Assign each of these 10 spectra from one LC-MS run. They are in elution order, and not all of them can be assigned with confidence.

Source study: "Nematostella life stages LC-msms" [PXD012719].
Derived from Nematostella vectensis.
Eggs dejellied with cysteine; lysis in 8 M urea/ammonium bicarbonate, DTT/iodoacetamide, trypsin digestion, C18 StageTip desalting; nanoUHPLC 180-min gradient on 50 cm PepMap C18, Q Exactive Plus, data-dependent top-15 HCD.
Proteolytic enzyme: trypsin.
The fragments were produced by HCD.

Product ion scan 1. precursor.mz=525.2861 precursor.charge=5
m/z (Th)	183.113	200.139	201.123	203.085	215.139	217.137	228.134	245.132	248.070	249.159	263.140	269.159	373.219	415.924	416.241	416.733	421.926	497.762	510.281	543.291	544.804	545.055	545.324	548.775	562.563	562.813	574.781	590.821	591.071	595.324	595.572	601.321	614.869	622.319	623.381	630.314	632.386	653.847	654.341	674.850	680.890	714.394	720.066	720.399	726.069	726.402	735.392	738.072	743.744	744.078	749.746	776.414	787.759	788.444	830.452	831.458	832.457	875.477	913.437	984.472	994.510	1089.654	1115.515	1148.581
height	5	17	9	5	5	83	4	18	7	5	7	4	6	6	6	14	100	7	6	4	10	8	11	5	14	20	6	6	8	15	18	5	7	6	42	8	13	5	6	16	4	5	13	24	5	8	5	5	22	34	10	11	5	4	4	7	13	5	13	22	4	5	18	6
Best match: FELDPEVPLQ(+0.98)AVLVHTAETTRVR picked at isotope +1
Match confidence: very low, 15%
Not ruled out: FELDPEVPLQAVLVHTAETTRVR picked at isotope +2 (very low, 10%); something unlisted (moderate, 75%)
Deamidation and a 13C precursor both add about 1 Da.
Fragment annotation for the first candidate: y7^2 = 416.733 | y7 = 832.457 | y5 = 632.386

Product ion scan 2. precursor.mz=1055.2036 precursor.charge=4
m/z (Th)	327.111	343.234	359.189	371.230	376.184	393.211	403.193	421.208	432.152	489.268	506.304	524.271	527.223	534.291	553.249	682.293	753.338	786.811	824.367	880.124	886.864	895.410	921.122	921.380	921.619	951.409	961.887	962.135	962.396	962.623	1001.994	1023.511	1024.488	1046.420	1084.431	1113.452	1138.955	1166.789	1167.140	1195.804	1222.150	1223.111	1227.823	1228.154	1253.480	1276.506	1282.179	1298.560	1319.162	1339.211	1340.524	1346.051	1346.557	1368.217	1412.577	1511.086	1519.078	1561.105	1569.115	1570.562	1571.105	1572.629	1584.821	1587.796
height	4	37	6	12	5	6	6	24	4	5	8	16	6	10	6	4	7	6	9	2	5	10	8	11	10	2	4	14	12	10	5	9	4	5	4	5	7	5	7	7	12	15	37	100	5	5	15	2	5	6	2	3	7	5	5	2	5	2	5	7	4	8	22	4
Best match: ISGIYPSC(+57.02)SITC(+57.02)NAGKNDSC(+57.02)EQSIC(+57.02)NC(+57.02)DKAAAEC(+57.02)FAR picked at isotope +3
Match confidence: high, 85%
Not ruled out: something unlisted (very low, 15%)
Fragment annotation: y32^3 isotope = 1228.154 | a4 = 343.234 | y32^3 = 1227.823 | int. SGIY = 421.208 | y33^3 = 1282.179 | b4 = 371.230 | y24^3 = 921.380 | y8 = 895.410 | b5 = 534.291 | y9 = 1023.511 | y7 = 824.367 | y13 = 1572.629 | y19^2 = 1138.955 | y23^2 isotope = 1346.557 | y6 = 753.338 | y4 = 553.249 | y13^2 = 786.811 | y21^2 = 1253.480 | y27^2 = 1569.115 | y27^3 = 1046.420 | y12 = 1412.577 | y15^2 = 886.864 | y5 = 682.293 | int. PSC(+57.02)S = 432.152 | y23^2 = 1346.051 | y11 = 1298.560

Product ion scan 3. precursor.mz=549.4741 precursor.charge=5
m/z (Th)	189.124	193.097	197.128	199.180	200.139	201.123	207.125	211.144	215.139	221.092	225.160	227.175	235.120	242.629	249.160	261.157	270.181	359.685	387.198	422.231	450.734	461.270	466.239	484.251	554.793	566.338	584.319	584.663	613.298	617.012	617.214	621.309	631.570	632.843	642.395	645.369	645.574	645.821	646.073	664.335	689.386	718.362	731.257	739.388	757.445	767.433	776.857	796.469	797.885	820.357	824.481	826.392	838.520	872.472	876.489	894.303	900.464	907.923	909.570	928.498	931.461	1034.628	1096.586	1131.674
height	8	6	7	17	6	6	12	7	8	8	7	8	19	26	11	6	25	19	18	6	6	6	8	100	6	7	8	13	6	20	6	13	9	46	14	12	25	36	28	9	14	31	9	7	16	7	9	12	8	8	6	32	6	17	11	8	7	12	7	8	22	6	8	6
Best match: YGC(+57.02)FHDNPPFNRPLVPLPHPPDR picked at isotope +1
Match confidence: high, 90%
Not ruled out: nothing close
Fragment annotation: y4 = 484.251 | y6 = 718.362 | y4^2 = 242.629 | y16^3 = 617.012 | y6^2 = 359.685 | y3 = 387.198 | y15^3 = 584.663 | y5 = 621.309 | b15^2 = 907.923 | y15^2 = 876.489 | y8 = 928.498 | y4-H2O = 466.239 | b2 = 221.092 | a2 = 193.097

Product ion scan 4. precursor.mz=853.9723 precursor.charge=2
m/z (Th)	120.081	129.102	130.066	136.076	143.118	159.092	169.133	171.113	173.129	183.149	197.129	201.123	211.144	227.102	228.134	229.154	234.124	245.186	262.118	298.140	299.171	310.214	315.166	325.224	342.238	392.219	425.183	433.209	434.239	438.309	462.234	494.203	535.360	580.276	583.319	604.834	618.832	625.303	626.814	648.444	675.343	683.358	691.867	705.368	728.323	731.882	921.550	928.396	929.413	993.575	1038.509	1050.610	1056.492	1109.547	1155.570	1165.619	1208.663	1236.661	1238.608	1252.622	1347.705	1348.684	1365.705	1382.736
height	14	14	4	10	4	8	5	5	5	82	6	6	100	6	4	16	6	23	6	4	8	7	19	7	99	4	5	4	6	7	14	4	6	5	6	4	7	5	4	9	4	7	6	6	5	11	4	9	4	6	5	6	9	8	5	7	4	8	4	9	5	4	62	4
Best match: IPVKPISWEDAEPLL
Match confidence: very high, 99%
Not ruled out: nothing close
Fragment annotation: b2 = 211.144 | y3 = 342.238 | a2 = 183.149 | b12 = 1365.705 | y2 = 245.186 | b13^2 = 731.882 | b6 = 648.444 | W immonium = 159.092 | b11 = 1236.661 | b10 = 1165.619 | int. PVK = 325.224 | b3 = 310.214 | b4 = 438.309 | b11^2 = 618.832 | b12^2 = 683.358 | b10^2 = 583.319 | int. IS = 201.123 | int. EP = 227.102 | int. PV = 197.129 | b5 = 535.360 | int. IS-CO = 173.129 | int. PV-CO = 169.133 | int. PISWED = 728.323 | b12-H2O = 1347.705 | int. AEP = 298.140 | b8 = 921.550 | a11 = 1208.663 | b12-NH3 = 1348.684

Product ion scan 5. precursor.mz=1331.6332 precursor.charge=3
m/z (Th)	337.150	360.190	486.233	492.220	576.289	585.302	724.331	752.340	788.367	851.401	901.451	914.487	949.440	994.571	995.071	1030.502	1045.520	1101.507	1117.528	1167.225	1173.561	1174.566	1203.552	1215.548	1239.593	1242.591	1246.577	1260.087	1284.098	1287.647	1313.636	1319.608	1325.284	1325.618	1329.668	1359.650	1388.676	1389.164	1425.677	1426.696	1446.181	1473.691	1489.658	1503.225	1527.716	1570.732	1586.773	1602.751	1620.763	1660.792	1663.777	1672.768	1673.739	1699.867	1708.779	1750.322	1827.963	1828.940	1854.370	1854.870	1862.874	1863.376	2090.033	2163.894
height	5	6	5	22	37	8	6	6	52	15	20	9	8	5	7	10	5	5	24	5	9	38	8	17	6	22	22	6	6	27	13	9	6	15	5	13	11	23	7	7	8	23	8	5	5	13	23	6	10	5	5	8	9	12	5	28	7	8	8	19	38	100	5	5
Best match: HEPQPYVSYNPIC(+57.02)SN(+0.98)DFDKLLNLESELPDNWTR picked at isotope +1
Match confidence: high, 85%
Not ruled out: something unlisted (very low, 15%)
Fragment annotation: y31^2 = 1863.376 | y6 = 788.367 | y4 = 576.289 | y9 = 1117.528 | y12 = 1473.691 | y13 = 1586.773 | y23^2 = 1389.164 | y10 = 1246.577 | y31^3 = 1242.591 | b4 = 492.220 | y7 = 901.451 | y31-NH3^2 = 1854.870 | b10 = 1215.548 | b7 = 851.401 | prec-NH3^3 = 1325.618 | y11 = 1359.650 | y14 = 1699.867 | y8 = 1030.502 | y27^2 = 1620.763 | y15^2 = 914.487 | y24^2 = 1446.181 | int. PQPYV = 585.302 | b14 = 1672.768 | y31-H2O^2 = 1854.370 | b20^2 = 1203.552 | y15 = 1827.963 | b12 = 1425.677 | y21^2 = 1284.098 | int. PYVSYN = 724.331 | b27^2 = 1602.751 | b21^2 = 1260.087 | b6 = 752.340 | int. PYV = 360.190 | prec-H2O^3 = 1325.284 | int. PQPY = 486.233 | b9 = 1101.507 | y25^2 = 1527.716 | y17 = 2090.033 | y5-H2O^2 = 337.150 | b29^2 = 1708.779 | y17^2 = 1045.520

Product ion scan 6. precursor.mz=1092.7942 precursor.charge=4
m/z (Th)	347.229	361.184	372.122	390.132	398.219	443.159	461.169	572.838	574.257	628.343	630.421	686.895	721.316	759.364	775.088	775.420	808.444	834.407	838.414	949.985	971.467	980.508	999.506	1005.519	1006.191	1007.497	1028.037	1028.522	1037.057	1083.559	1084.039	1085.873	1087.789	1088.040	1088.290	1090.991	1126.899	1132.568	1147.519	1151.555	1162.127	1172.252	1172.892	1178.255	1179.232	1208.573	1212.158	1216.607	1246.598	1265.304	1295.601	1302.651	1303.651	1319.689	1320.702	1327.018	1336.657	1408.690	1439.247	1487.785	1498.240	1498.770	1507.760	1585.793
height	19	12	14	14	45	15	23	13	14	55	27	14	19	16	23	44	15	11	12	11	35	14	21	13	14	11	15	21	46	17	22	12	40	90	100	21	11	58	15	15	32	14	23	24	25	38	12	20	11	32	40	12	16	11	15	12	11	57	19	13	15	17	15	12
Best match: EEMAIFLHPESSPEMSEVHILETIEDIDRDKDGLISLK picked at isotope +2
Match confidence: high, 90%
Not ruled out: nothing close
Fragment annotation: prec-NH3^4 isotope = 1088.290 | prec-NH3^4 = 1088.040 | y30^3 = 1132.568 | y18^2 = 1037.057 | int. FLH = 398.219 | y20^3 isotope = 775.420 | prec-H2O^4 = 1087.789 | b8 = 971.467 | y20^2 = 1162.127 | y6 = 630.421 | y31^3 = 1178.255 | b4 = 461.169 | y20^3 = 775.088 | b19^2 = 1090.991 | b6 = 721.316 | y3 = 347.229 | b20^2 = 1147.519 | y18-H2O^2 = 1028.037 | b4-H2O = 443.159 | b3-H2O = 372.122 | y17^2 = 980.508 | b5 = 574.257 | y12^2 = 686.895 | b3 = 390.132 | y10^2 = 572.838 | y13 = 1487.785 | y34^3 = 1302.651 | b7 = 834.407 | y23^2 = 1319.689

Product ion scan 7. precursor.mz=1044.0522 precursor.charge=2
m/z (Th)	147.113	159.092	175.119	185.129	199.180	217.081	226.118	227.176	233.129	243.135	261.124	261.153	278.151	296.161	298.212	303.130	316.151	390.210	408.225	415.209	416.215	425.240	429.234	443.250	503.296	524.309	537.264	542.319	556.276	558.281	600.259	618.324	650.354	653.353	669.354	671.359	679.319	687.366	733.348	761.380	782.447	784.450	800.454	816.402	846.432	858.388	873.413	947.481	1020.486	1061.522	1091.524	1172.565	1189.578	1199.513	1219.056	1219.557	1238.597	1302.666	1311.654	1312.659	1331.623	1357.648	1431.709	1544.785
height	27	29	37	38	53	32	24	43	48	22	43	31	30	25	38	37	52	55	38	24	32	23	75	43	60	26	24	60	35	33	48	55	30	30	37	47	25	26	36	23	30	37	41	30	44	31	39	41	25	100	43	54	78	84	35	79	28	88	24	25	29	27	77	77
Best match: IISEVLELQNTLDDLSQR picked at isotope +1
Match confidence: very high, 99%
Not ruled out: nothing close
Fragment annotation: y9 = 1061.522 | y11 = 1302.666 | y10 = 1189.578 | y13 = 1544.785 | y12 = 1431.709 | int. ISEV = 429.234 | y4 = 503.296 | b5 = 542.319 | y3 = 390.210 | y5 = 618.324 | y10-NH3 = 1172.565 | a2 = 199.180 | int. SEV = 316.151 | y7 = 846.432 | b2 = 227.176 | b4 = 443.250 | y8 = 947.481 | b7 = 784.450 | y1 = 175.119 | y6 = 733.348 | int. SE = 217.081 | b5-H2O = 524.309 | b4-H2O = 425.240 | int. LE = 243.135

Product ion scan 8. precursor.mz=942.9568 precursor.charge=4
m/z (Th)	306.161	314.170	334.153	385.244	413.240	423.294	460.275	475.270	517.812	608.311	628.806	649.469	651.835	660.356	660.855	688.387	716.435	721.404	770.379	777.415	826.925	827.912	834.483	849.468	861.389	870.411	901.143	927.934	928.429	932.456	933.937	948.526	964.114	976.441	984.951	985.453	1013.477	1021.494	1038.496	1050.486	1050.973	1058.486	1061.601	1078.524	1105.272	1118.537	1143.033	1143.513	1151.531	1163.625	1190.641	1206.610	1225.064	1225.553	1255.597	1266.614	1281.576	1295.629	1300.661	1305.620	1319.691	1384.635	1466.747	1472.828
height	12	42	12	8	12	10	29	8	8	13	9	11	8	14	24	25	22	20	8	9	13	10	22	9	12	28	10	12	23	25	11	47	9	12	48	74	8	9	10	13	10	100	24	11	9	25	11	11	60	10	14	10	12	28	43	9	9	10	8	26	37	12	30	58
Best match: ISNVGHLLNLEEFWFNDNQLEHWEDLDELAK picked at isotope +1
Match confidence: very high, 99%
Not ruled out: nothing close
Fragment annotation: y17^2 = 1058.486 | y16^2 isotope = 985.453 | y18^2 = 1151.531 | y16^2 = 984.951 | b9 = 948.526 | y10 = 1255.597 | int. ELA = 314.170 | b12 = 1319.691 | b13 = 1466.747 | y4 = 460.275 | y14^2 = 870.411 | y9 = 1118.537 | y6 = 688.387 | y8 = 932.456 | b10 = 1061.601 | b12^2 isotope = 660.855 | y15^2 isotope = 928.429 | b8 = 834.483 | b7 = 721.404 | b12^2 = 660.356 | b11 = 1190.641 | b6 = 608.311 | b14^2 = 826.925 | y19^2 = 1225.064 | int. FW = 334.153 | y15^2 = 927.934 | y11 = 1384.635 | int. FW-CO = 306.161 | y16-NH3^2 = 976.441 | b12-NH3^2 = 651.835

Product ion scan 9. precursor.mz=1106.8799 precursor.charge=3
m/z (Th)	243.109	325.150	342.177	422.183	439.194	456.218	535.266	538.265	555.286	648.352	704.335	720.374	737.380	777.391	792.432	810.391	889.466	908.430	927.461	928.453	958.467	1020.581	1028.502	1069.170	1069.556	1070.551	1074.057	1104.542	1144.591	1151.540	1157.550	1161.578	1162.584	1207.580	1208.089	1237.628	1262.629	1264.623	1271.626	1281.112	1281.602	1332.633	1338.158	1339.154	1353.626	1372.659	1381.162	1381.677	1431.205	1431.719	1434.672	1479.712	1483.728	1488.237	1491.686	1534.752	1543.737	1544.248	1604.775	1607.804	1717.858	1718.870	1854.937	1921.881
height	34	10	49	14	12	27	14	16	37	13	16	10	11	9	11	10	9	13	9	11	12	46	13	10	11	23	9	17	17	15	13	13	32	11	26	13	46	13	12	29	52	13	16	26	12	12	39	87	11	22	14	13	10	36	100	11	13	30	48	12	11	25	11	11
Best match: NVQNVSLFIMDEAHLIGGDTGPVMEIIC(+57.02)SR picked at isotope +3
Match confidence: very high, 99%
Not ruled out: nothing close
Fragment annotation: y14 = 1491.686 | b3 = 342.177 | y15 = 1604.775 | y11 = 1262.629 | y25^2 = 1381.162 | b5 = 555.286 | int. QN = 243.109 | y10 isotope = 1162.584 | y23^2 = 1281.112 | b4 = 456.218 | y22^2 isotope = 1208.089 | y16 isotope = 1718.870 | y9 = 1104.542 | b5-NH3 = 538.265 | y13 = 1434.672 | y4 = 535.266 | y3 = 422.183 | y10 = 1161.578 | y5 = 648.352 | y7 = 908.430 | b12-H2O = 1372.659 | b4-NH3 = 439.194 | y22^2 = 1207.580 | b7-H2O = 737.380 | y17 = 1854.937 | y16 = 1717.858 | b3-NH3 = 325.150 | y6 = 777.391

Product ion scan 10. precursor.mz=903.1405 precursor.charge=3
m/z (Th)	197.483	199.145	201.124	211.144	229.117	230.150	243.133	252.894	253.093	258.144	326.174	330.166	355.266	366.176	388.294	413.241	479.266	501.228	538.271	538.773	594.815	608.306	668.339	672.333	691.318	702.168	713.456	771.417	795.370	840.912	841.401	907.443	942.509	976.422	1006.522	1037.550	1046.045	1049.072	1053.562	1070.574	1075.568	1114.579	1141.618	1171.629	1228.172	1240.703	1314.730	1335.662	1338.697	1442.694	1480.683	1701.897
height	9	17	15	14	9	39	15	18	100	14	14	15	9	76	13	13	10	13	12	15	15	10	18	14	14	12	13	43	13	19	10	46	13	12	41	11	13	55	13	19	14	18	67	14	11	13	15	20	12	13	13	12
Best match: DHLIEDALVSLEMVAQDNPLDLKK picked at isotope +1
Match confidence: very high, 99%
Not ruled out: nothing close
Fragment annotation: b2 = 253.093 | b3 = 366.176 | y10 = 1141.618 | b8 = 907.443 | b9 = 1006.522 | b12 = 1335.662 | y9 = 1070.574 | b12^2 = 668.339 | y20^2 = 1114.579 | int. IE = 243.133 | int. SLE = 330.166 | b10-H2O^2 isotope = 538.773 | b11-H2O^2 = 594.815 | int. SL = 201.124 | int. PLD = 326.174 | int. PL = 211.144 | y6 = 713.456 | y9-NH3 = 1053.562 | y8 = 942.509 | y11 = 1240.703 | y3 = 388.294 | b10-H2O^2 = 538.271 | b5 = 608.306 | b4 = 479.266 | int. LD = 229.117